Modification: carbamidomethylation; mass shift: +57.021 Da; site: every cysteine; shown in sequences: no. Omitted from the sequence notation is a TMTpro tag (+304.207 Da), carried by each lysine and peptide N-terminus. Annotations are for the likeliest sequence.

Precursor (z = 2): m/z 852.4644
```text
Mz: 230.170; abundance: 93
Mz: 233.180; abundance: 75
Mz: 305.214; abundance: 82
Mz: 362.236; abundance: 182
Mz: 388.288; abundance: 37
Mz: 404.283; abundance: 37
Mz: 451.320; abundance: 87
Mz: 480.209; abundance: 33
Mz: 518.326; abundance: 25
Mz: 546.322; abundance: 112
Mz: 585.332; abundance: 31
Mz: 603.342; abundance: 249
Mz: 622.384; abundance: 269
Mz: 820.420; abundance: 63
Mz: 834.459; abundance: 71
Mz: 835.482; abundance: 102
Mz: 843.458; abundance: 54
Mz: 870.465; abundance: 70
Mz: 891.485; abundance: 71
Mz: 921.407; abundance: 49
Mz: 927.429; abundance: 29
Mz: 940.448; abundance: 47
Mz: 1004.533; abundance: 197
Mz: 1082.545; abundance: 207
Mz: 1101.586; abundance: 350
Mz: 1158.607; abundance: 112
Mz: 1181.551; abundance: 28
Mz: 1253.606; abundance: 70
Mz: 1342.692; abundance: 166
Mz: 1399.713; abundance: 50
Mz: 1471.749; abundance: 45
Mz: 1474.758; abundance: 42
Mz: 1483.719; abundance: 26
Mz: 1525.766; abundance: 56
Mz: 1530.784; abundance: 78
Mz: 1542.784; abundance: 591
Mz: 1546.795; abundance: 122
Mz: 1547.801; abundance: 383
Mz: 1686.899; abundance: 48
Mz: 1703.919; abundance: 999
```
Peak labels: 451.320 is y1 +K | 622.384 is y3 +GN | 834.459 is y5 +PD | 891.485 is y6 +G | 1004.533 is y7 +P[Oxidation] | 1101.586 is y8 +P | 1158.607 is y9 +G | 1342.692 is y11 +PS | 362.236 is b1 +G | 546.322 is b3 +PS | 603.342 is b4 +G | 870.465 is b7 +PP[Oxidation]G | 1082.545 is b9 +PD | 1253.606 is b11 +GN | 585.332 is b4-H2O | 518.326 is a3 | 843.458 is prec-H2O++ | 1703.919 is prec | 480.209 is internal PP[Oxidation]GPD | 305.214 is intact tag
Proposed sequence: GPSGPP[Oxidation]GPDGNK
Assignment confidence: 90%
Lower-ranked matches: none found
Modifications: oxidation on P6; Calculated mass: 1702.9135 Da; Precursor error: +0.4 ppm; Intensity explained: 63%; Cleavages seen: 8 of 11; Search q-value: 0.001; From protein: Collagen alpha-2(I) chain isoform X1 (COL1A2, A0A9F2Q3R5); Organism: Python bivittatus; Measured neutral mass: 1702.914 Da; Order taken from the database: P2-S3, P8-D9, G10-N11

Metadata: Sample: Python bivittatus. The sample: material: heart ventricle tissue; mixed: pooled feeding timepoints (TMT multiplex). The proteins underwent trypsin digestion. Instrument used: Q Exactive HF-X. Charge deconvolution was applied to those fragments whose charge was readable.